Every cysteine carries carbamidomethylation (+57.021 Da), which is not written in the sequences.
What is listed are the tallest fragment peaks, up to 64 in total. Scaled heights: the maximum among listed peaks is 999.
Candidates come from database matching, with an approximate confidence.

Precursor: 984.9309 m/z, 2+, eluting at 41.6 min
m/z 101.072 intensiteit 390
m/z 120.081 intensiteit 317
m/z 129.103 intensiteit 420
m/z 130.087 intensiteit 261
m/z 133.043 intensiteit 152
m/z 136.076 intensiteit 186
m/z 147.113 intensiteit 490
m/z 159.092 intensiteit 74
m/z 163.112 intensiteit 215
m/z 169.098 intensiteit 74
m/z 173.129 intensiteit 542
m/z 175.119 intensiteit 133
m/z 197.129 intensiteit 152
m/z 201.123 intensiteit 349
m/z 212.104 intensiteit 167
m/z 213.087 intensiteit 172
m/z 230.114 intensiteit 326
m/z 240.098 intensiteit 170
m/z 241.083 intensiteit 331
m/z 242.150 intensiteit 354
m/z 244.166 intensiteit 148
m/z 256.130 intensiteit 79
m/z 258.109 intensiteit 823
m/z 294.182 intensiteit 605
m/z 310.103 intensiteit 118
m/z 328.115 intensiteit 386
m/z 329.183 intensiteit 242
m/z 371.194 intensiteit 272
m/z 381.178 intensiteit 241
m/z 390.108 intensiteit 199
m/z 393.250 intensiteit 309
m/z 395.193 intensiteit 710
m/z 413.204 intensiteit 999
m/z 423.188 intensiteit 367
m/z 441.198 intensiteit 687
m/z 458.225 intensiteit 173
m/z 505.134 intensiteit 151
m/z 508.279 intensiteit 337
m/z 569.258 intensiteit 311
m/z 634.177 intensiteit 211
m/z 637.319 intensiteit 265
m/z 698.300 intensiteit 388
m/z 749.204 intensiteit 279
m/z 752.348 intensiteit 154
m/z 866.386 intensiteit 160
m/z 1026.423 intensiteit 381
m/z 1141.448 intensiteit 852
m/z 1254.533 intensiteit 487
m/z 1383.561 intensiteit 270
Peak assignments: 1141.448 = y9, 258.109 = b2, 441.198 = b4-NH3, 294.182 = y2, 173.129 = int(SL-CO), 147.113 = y1, 1254.533 = y10, 129.103 = y1-H2O, 101.072 = a1, 698.300 = b6-NH3, 328.115 = b3-NH3, 1026.423 = y8, 242.150 = int(LQ), 201.123 = int(SL), 508.279 = y4, 241.083 = b2-NH3, 230.114 = a2, 120.081 = immonium F, 569.258 = b5-NH3, 393.250 = y3, 371.194 = int(LQE), 637.319 = y5, 130.087 = y1-NH3, 329.183 = int(SLQ), 390.108 = int(DCN), 458.225 = b4, 240.098 = b2-H2O, 866.386 = y7, 752.348 = y6, 133.043 = immonium C(cam), 505.134 = int(DCND)
Suggested sequence: QESLQEIDCNDEDVFK [high, 99%]
Modifications: only the fixed ones
Mass error: +2.7 ppm
Share of listed intensity explained: 71%
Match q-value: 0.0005
Protein: Thiol proteinase inhibitor (KNG1, A0A5F5PUE2)
Location: 19-34
Species: Equus caballus
Peptide ends: one end was not made by the enzyme
Stretches of unproven order: Q1-E2, S3-L4, Q5-E6

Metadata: The sample was obtained from Equus caballus. Conditions of this sample: material: synovial fluid; extract: native (no depletion). Peptides were generated by digestion with trypsin. Analysis was carried out on Q Exactive.